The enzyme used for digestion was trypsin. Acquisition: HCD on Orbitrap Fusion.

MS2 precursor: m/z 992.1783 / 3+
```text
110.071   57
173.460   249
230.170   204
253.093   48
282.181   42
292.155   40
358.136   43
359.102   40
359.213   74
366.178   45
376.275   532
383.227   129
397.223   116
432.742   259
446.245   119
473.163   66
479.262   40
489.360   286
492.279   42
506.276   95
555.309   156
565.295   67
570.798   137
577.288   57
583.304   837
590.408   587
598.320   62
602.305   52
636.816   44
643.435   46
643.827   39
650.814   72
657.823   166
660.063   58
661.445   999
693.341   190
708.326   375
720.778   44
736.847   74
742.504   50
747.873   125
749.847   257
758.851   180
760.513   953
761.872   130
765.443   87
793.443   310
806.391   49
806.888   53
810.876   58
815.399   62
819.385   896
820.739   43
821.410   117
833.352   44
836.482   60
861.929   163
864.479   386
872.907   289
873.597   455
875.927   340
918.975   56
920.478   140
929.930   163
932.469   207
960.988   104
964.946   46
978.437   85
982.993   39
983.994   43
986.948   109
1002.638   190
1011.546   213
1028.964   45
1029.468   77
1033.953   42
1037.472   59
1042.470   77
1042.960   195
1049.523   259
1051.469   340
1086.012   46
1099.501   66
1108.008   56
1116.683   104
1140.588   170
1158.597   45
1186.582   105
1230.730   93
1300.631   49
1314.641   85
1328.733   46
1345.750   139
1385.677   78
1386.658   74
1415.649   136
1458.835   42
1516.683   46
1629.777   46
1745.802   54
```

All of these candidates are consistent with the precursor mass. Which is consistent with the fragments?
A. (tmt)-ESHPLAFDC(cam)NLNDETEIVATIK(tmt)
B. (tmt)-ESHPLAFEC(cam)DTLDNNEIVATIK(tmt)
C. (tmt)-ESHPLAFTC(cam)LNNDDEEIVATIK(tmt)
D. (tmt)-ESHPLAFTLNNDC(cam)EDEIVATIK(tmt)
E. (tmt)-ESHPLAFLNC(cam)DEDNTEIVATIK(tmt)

Which one? B, (tmt)-ESHPLAFEC(cam)DTLDNNEIVATIK(tmt). Totals of matched b and y ions: 20 for A, 36 for B, 21 for C, 20 for D and 20 for E.

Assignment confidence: 99%
Fragment matches:
mz,ion
376.275,y1
489.360,y2
590.408,y3
661.445,y4
760.513,y5
873.597,y6
1002.638,y7
1116.683,y8
1230.730,y9
1345.750,y10
1458.835,y11
359.213,b1
446.245,b2
583.304,b3
292.155,b3 2+
793.443,b5
397.223,b5 2+
864.479,b6
432.742,b6 2+
1011.546,b7
506.276,b7 2+
1140.588,b8
570.798,b8 2+
1300.631,b9
650.814,b9 2+
1415.649,b10
708.326,b10 2+
1516.683,b11
758.851,b11 2+
1629.777,b12
815.399,b12 2+
872.907,b13 2+
929.930,b14 2+
986.948,b15 2+
1051.469,b16 2+
1108.008,b17 2+
643.435,y4-H2O
742.504,y5-H2O
1328.733,y10-NH3
565.295,b3-H2O
749.847,b11-H2O 2+
806.391,b12-H2O 2+
978.437,b15-NH3 2+
1042.470,b16-H2O 2+
1042.960,b16-NH3 2+
1099.501,b17-NH3 2+
555.309,a3
765.443,a5
836.482,a6
282.181,internal PLA
358.136,internal NNE
473.163,internal DNNE
110.071,H immonium
230.170,cleaved tag
806.888,b12-H2O 2+ isotope